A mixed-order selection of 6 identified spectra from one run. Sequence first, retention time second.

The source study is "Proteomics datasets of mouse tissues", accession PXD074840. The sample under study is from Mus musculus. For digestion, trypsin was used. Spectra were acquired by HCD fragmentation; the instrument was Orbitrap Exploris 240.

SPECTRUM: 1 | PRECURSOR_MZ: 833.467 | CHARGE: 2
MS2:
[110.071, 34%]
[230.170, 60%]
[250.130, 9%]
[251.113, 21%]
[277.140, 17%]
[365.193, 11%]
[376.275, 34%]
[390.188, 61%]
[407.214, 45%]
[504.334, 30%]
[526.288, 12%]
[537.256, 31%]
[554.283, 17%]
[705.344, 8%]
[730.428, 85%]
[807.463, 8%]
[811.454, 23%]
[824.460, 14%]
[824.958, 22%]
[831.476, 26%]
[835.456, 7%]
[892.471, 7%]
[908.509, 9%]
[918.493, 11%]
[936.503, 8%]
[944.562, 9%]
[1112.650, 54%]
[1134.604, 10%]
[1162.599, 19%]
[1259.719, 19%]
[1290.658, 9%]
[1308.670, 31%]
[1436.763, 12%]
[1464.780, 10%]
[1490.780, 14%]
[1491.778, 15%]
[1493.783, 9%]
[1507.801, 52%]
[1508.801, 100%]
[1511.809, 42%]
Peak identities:
376.275: y1
504.334: y2
730.428: y4
831.476: y5
944.562: y6
1112.650: y8
1259.719: y9
251.113: b2
407.214: b3
554.283: b4
835.456: b7
936.503: b8
1162.599: b10
1290.658: b11
390.188: b3-NH3
537.256: b4-NH3
705.344: b6-NH3
918.493: b8-H2O
526.288: a4
807.463: a7
908.509: a8
1134.604: a10
824.460: parent-H2O(2+)
824.958: parent-NH3(2+)
110.071: imm H
230.170: tag ion
Proposed peptides:
#1 [+42.0106]-AHRFPALTPEQK[+229.1629] (confident)
RT: 38.0 min

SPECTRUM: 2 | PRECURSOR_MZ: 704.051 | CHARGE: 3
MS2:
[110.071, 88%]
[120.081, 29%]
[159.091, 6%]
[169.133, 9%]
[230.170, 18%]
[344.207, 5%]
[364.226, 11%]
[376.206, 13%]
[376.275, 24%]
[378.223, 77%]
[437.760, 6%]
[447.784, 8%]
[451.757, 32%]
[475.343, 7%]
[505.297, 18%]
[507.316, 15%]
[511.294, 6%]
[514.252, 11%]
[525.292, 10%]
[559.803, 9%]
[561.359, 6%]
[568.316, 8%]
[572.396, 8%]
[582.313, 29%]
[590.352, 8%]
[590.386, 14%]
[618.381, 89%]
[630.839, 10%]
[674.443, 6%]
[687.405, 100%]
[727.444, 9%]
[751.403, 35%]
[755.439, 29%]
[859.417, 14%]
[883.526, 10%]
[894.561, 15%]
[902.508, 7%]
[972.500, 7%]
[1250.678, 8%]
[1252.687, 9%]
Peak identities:
376.275: y1
507.316: y2
751.403: y4
376.206: y4(2+)
505.297: b3
618.381: b4
755.439: b5
378.223: b5(2+)
902.508: b6
451.757: b6(2+)
525.292: b7(2+)
582.313: b8(2+)
630.839: b9(2+)
590.352: y3-CH4SO
687.405: y4-CH4SO
344.207: y4-CH4SO(2+)
883.526: y6-CH4SO
859.417: b13-NH3(2+)
590.386: a4
727.444: a5
110.071: imm H
120.081: imm F
230.170: tag ion
Proposed peptides:
#1 [+229.1629]-FAGLHFFNPVPM[+15.9949]MK[+229.1629] (confident)
RT: 68.3 min

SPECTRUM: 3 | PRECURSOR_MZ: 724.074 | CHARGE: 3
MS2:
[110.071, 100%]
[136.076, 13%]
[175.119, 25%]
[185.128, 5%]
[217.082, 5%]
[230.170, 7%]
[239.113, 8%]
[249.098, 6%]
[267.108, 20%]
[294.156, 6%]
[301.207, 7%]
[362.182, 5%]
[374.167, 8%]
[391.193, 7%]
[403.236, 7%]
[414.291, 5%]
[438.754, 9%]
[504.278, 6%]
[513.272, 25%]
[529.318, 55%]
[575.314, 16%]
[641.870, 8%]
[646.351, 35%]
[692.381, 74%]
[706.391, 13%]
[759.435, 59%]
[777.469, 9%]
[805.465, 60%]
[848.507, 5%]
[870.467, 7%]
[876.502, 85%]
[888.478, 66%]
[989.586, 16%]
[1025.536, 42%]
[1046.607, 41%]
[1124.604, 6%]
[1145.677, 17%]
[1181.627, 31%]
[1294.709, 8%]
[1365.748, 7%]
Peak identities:
175.119: y1
391.193: y3
504.278: y4
575.314: y5
646.351: y6
759.435: y7
888.478: y8
1025.536: y9
513.272: y9(2+)
1124.604: y10
1181.627: y11
1294.709: y12
1365.748: y13
301.207: b1
414.291: b2
529.318: b3
692.381: b4
805.465: b5
876.502: b6
989.586: b7
1046.607: b8
1145.677: b9
641.870: b10(2+)
706.391: b11(2+)
374.167: y3-NH3
870.467: y8-H2O
777.469: a5
848.507: a6
185.128: internal LA
217.082: internal SE
239.113: internal HE-CO
249.098: internal HE-H2O
267.108: internal HE
294.156: internal GVH
110.071: imm H
136.076: imm Y
230.170: tag ion
Proposed peptides:
#1 [+229.1629]-ALDYLAIGVHELAAISER (confident)
RT: 86.9 min

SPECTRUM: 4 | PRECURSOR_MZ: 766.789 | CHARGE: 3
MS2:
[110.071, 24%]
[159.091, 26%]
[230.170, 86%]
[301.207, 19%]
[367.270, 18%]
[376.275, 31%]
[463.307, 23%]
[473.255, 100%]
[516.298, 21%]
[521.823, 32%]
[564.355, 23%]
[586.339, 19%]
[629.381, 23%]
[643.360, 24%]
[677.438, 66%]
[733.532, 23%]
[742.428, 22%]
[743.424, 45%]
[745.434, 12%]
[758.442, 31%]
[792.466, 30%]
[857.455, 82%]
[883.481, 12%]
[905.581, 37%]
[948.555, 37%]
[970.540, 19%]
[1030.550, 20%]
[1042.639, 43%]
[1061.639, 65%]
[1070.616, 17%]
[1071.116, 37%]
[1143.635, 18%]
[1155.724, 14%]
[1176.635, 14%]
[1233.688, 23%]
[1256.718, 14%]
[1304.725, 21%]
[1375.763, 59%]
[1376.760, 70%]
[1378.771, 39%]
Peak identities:
376.275: y1
733.532: y2
367.270: y2(2+)
905.581: y4
1042.639: y5
521.823: y5(2+)
1155.724: y6
516.298: b4
629.381: b5
743.424: b6
1030.550: b8
1143.635: b9
1256.718: b10
1375.763: b11-H2O
1376.760: b11-NH3
110.071: imm H
159.091: imm W
230.170: tag ion
Proposed peptides:
#1 [+229.1629]-GASAINWTLIHGDK[+229.1629]K[+229.1629] (confident)
Looks chimeric with: [+229.1629]-AGDLGVDLTSK[+229.1629] (2+, m/z 767.45): y2 463.307, b3 473.255, y3 564.355, b4 586.339, b5 643.360, y4 677.438, b6 742.428, y5 792.466, b7 857.455, y7 948.555, b8 970.540, y8 1061.639, y10 1233.688
RT: 48.5 min

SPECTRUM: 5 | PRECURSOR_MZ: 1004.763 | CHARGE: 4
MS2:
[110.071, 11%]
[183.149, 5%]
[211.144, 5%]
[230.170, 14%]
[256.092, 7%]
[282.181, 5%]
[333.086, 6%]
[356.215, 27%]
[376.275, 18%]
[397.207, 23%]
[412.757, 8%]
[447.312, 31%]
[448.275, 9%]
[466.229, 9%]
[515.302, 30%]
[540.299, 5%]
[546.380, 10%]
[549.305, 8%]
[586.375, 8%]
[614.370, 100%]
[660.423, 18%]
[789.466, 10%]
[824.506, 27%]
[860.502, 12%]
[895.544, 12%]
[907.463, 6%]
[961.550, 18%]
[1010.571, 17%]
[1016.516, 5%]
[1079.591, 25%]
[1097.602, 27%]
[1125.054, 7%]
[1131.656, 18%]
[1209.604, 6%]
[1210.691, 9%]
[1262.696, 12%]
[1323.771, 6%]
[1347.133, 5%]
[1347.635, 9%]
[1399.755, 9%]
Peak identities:
376.275: y1
447.312: y2
546.380: y3
660.423: y4
789.466: y5
860.502: y6
961.550: y7
1131.656: y9
1262.696: y10
1399.755: y11
907.463: y14(2+)
1016.516: y16(2+)
1209.604: y20(2+)
1347.133: y22(2+)
515.302: b3
614.370: b4
824.506: b6
895.544: b7
1010.571: b8
1097.602: b9
1210.691: b10
1323.771: b11
1079.591: b9-H2O
586.375: a4
183.149: internal PL-CO
211.144: internal PL
282.181: internal PLA
333.086: internal C[+57.0215]DG
397.207: internal PLAD
110.071: imm H
230.170: tag ion
1347.635: y22(2+) M+1
Proposed peptides:
#1 [+229.1629]-VGEVPLADSILC[+57.0215]DGLTDAFHNYHMGITAENVAK[+229.1629] (confident)
RT: 79.2 min

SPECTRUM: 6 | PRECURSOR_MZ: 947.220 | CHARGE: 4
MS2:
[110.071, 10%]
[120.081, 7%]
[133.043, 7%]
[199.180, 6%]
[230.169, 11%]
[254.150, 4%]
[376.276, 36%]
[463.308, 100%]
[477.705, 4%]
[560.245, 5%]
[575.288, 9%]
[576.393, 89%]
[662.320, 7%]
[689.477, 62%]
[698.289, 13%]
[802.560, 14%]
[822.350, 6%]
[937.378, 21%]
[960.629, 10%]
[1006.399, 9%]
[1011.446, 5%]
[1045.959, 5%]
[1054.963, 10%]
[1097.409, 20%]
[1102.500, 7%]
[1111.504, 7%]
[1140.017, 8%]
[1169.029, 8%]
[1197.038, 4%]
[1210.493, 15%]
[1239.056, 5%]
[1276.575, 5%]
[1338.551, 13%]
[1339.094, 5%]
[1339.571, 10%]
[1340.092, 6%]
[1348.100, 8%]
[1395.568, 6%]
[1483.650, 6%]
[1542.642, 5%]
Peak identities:
376.276: y1
463.308: y2
576.393: y3
689.477: y4
802.560: y5
960.629: y7
575.288: b3
662.320: b4
822.350: b5
937.378: b6
1097.409: b7
1210.493: b8
1338.551: b9
1395.568: b10
1542.642: b11
1011.446: b15(2+)
1054.963: b16(2+)
1111.504: b17(2+)
1140.017: b18(2+)
1197.038: b20(2+)
1348.100: b24(2+)
1045.959: b16-H2O(2+)
1102.500: b17-H2O(2+)
1239.056: b21-NH3(2+)
1339.094: b24-H2O(2+)
1483.650: b27-H2O(2+)
110.071: imm H
120.081: imm F
133.043: imm C(cam)
230.169: tag ion
Proposed peptides:
#1 [+229.1629]-ESESC[+57.0215]DC[+57.0215]LQGFQLTHSLGGGTGSGMGTLLISK[+229.1629] (confident)
RT: 65.4 min